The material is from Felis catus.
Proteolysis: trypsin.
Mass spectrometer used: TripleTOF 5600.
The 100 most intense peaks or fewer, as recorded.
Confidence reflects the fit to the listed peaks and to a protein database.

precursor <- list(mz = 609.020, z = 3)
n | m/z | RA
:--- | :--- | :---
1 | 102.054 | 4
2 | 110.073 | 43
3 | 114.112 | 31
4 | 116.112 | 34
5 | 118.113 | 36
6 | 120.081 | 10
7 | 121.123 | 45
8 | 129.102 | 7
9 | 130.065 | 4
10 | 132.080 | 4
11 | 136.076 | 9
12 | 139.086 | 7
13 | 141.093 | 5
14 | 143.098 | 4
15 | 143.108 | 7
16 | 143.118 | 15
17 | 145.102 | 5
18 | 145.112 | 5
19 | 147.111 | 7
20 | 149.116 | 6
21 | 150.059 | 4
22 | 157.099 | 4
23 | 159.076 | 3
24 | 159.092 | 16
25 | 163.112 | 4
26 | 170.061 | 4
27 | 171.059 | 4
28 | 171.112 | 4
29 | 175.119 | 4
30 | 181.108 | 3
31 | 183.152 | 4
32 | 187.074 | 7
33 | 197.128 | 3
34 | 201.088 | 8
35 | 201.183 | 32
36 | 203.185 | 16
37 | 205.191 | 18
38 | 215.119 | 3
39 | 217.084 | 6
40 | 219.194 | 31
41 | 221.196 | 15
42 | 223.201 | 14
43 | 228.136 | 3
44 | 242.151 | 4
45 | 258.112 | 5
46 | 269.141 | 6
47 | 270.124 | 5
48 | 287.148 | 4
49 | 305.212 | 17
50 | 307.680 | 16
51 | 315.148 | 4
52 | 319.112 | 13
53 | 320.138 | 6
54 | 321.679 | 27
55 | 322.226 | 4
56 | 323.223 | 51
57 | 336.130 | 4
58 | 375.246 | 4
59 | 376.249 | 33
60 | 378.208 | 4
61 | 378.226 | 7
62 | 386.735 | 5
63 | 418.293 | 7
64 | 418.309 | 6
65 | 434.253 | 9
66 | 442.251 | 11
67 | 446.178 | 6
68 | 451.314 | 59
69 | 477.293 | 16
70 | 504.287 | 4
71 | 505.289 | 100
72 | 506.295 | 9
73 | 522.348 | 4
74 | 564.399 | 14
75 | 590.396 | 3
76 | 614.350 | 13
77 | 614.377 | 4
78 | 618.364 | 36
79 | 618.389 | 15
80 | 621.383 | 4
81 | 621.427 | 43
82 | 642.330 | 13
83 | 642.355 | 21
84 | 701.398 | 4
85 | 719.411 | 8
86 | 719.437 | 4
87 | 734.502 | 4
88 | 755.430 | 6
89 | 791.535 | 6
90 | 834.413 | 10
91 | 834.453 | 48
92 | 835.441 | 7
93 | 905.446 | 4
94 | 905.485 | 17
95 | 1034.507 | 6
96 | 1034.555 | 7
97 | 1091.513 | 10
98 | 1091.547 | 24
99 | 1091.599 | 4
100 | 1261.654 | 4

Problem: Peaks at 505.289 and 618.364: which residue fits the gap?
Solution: gap=113.075; residue=leucine or isoleucine (L/I); residue mass=113.084

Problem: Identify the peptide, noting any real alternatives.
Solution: (+304.21)-AEITDAEGLGLK(+304.21)
How sure: near certain

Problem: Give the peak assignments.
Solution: immonium E 102.05, reporter ion 114.11, reporter ion 116.11, reporter ion 118.11, reporter ion 121.12, whole tag 305.21, b1 376.25, y1 451.31, a2 477.29, b2 505.29, b2 isotope 506.30, y2 564.40, b3 618.36, y3 621.43, b4-H2O 701.40, b4 719.41, y4 734.50, y5 791.54, b5 834.45, b6 905.49, b7 1034.51, b8 1091.55, b10 1261.65

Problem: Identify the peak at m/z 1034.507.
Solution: m/z 1034.507 is b7: the first 7 residues (AEITDAE), charge 1+.

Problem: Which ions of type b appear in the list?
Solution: b1, b2, b3, b4, b5, b6, b7, b8 and b10.